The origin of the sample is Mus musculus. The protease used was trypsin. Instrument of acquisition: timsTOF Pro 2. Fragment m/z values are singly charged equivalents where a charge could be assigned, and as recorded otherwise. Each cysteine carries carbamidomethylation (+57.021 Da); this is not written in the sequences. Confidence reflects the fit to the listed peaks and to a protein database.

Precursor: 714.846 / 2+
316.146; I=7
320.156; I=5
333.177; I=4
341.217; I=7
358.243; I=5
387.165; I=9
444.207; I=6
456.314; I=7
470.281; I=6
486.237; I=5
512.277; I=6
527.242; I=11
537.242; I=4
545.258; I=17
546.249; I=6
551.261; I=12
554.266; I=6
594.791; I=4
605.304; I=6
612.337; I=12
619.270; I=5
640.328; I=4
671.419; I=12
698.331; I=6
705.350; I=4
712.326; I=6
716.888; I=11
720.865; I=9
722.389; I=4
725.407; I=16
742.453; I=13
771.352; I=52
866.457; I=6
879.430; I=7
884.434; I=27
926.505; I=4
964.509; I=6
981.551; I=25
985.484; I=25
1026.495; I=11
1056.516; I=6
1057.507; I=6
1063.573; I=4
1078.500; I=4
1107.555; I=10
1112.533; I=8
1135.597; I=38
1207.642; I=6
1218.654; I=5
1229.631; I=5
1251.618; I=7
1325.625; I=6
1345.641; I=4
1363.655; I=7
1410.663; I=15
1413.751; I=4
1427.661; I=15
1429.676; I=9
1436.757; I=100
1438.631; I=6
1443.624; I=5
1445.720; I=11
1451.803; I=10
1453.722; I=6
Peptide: SDLQTLGYCMLK
Probability: 90%
Next best: none found
Elemental formula: C61H101N15O20S2 | Calculated mass: 1427.6789 Da | Matched intensity: 25% | Bonds covered: 5 of 11 | From protein: Serine/threonine-protein kinase VRK3 (Vrk3, Q8K3G5)
What each peak is: b3 at 316.146; b4 at 444.207; b5-18 at 527.242; b5 at 545.258; y4 at 551.261; y10-17(2+) at 605.304; b6-18 at 640.328; b7-17 at 698.331; y6 at 771.352; y7 at 884.434; y8 at 985.484